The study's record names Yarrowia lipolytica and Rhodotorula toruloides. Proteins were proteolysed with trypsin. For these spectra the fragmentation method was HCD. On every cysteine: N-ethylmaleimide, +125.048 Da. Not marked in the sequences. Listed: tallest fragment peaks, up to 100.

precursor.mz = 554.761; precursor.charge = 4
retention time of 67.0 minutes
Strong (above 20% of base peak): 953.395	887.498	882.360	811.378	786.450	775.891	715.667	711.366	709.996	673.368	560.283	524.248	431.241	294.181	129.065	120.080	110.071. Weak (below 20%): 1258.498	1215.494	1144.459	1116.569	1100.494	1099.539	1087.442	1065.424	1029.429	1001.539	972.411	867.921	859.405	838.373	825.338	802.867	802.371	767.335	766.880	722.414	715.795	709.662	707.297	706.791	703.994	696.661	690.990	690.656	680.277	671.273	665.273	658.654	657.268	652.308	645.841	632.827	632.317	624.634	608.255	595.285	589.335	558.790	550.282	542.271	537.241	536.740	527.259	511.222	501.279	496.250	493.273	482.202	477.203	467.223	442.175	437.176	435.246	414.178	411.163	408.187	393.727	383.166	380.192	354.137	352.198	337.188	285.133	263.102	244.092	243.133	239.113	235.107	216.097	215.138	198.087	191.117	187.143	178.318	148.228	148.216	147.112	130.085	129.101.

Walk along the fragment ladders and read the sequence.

The neutral mass calculated from the precursor m/z 554.761 and charge 4+ is 2215.015 Da.

y ions, from the C-terminus, starting at water plus a proton (19.018):
y1 147.112: +128.094 = K
y2 294.181: +147.069 = F
y3 431.241: +137.060 = H
y4 560.283: +129.042 = E
y5 673.368: +113.085 = L/I
y6 786.450: +113.082 = L/I
y7 887.498: +101.048 = T
y8 1001.539: +114.041 = N
y9 1116.569: +115.030 = D
Last y ion to MH+: 1099.45 = a stretch of undetermined residues

The b series goes from the N-terminus, and its starting value is a proton (1.007):
b 129.065: +128.058 = possibly Q, or A + G (order not shown)
b 244.092: +115.027 = D
b 482.202: +238.110 = possibly H + T (order not shown)
b 595.285: +113.083 = L/I
b 652.308: +57.023 = G
b 838.373: +186.065 = possibly W, or A + D, or E + G (order not shown)
b 953.395: +115.022 = D
b 1215.494: +262.099 = possibly D + F, or M + M (order not shown)

Given the precursor mass, the b ion at 953.395 and the y ion at 1116.569 break bonds that are 147.07 apart: F

So far the sequence reads <128.058>D<238.110>LG<186.065>DFDNTLLEHFK, with masses in place of the unread parts. Read L as L or I.

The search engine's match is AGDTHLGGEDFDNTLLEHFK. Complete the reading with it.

The gap of 128.058 is AG, calculated 128.059.
The gap of 238.110 is TH, calculated 238.107.
The gap of 186.065 is GE, calculated 186.064.
Total: 2215.018 Da calculated, 2215.015 Da from the precursor.

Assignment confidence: 99%
Annotation: 110.07 (H immonium) | 120.08 (F immonium) | 129.07 (b2) | 129.10 (y1-H2O) | 130.09 (y1-NH3) | 147.11 (y1) | 187.14 (internal-TL-CO) | 215.14 (internal-TL) | 216.10 (a3) | 235.11 (internal-DF-CO) | 239.11 (internal-TH) | 243.13 (internal-LE) | 244.09 (b3) | 263.10 (internal-DF) | 285.13 (internal-HF) | 294.18 (y2) | 337.19 (y5(2+)) | 352.20 (internal-THL) | 380.19 (internal-LEH) | 393.73 (y6(2+)) | 411.16 (internal-GDTH) | 414.18 (internal-EHF) | 431.24 (y3) | 435.25 (y7-H2O(2+)) | 467.22 (internal-DTHL) | 477.20 (b10(2+)) | 482.20 (b5) | 501.28 (y8(2+)) | 527.26 (internal-LEHF) | 542.27 (y4-H2O) | 550.28 (y9-NH3(2+)) | 558.79 (y9(2+)) | 560.28 (y4) | 595.29 (b6) | 608.26 (b12(2+)) | 624.63 (y16(3+)) | 632.32 (y10(2+)) | 652.31 (b7) | 665.27 (b13(2+)) | 673.37 (y5) | 690.66 (b19(3+)) | 690.99 (b19(3+) iso1) | 696.66 (y18(3+)) | 706.79 (b14-H2O(2+)) | 707.30 (b14-H2O(2+) iso1) | 715.67 (y19(3+)) | 715.80 (b14(2+)) | 786.45 (y6) | 802.37 (y14-H2O(2+)) | 802.87 (y14-NH3(2+)) | 811.38 (y14(2+)) | 838.37 (b9) | 859.41 (y15-NH3(2+)) | 867.92 (y15(2+)) | 887.50 (y7) | 953.40 (b10) | 1001.54 (y8) | 1099.54 (y9-NH3) | 1116.57 (y9) | 1215.49 (b12)